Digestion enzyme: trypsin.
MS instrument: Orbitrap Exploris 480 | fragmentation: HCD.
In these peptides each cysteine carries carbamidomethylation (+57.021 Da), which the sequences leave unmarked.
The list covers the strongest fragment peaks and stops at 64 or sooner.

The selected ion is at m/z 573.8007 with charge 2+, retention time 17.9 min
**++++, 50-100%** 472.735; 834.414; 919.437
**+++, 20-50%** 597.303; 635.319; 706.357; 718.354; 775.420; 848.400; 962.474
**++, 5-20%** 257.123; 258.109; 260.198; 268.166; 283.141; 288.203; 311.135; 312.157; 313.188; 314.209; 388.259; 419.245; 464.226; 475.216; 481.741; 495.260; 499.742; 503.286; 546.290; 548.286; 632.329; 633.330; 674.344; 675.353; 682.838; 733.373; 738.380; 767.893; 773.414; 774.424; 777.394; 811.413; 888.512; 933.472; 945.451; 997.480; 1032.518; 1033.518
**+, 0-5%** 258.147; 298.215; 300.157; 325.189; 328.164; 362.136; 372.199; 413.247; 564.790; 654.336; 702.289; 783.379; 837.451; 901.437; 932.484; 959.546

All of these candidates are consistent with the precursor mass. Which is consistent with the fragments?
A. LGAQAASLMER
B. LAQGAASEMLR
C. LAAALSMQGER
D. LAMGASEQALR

The peptide is LAQGAASEMLR (B). Matched b and y ions by option: 5 for A, 11 for B, 3 for C and 5 for D.

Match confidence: 99%
Fragment ions:
- 834.414: y8
- 472.735: y9-18(2+)
- 706.357: y6
- 635.319: y5
- 962.474: y9
- 777.394: y7
- 1033.518: y10
- 945.451: y9-17
- 548.286: y4
- 313.188: b3
- 419.245: y3
- 481.741: y9(2+)
- 257.123: internal AQG
- 288.203: y2
- 495.260: b6-17
- 564.790: parent-18(2+)
- 328.164: internal AQGA
Another precursor seems to contribute: LLADTEDGLAK (2+), giving b3 298.215, y4 388.259, y5 503.286, y6 632.329, y7 733.373, y8 848.400, y9 919.437, y10 1032.518